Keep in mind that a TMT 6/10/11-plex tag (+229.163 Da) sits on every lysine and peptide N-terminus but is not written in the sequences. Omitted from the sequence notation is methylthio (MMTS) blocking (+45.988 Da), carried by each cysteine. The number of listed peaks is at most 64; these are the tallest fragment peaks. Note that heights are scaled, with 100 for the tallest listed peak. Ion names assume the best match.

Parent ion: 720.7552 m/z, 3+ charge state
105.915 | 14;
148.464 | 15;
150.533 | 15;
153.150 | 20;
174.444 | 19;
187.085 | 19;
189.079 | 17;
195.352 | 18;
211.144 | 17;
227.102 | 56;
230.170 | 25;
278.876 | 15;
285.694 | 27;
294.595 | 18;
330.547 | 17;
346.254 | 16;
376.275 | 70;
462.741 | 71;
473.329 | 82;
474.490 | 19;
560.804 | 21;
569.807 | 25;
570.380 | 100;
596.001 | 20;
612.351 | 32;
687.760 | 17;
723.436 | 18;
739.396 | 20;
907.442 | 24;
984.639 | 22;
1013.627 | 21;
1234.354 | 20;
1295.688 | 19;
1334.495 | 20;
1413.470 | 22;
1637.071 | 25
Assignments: y1 (376.275) | y2 (473.329) | y3 (570.380) | y3++ (285.694) | b5++ (462.741) | b7++ (569.807) | b10++ (739.396) | b5-NH3 (907.442) | b7-H2O++ (560.804) | int IP (211.144) | int PE (227.102) | cleaved tag (230.170)
Possible identities: {"YYRPDLTIPEIPPK": "90%"}
PTMs: only the fixed ones | Molecular formula: C97[13C]8H164N20[15N]2O26 | Mass error: +1.9 ppm | Intensity explained: 54% | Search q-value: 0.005 | Neutral mass: 2159.244 Da

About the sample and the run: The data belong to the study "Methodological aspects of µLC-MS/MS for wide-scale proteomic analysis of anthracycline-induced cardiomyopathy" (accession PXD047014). Origin (species): Oryctolagus cuniculus. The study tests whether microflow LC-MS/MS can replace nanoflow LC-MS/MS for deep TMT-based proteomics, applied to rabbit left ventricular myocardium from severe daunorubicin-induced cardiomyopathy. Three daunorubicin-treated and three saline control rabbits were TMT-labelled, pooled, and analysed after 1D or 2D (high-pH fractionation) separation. The digesting enzyme was trypsin. Instrument = Q Exactive; fragmentation = HCD.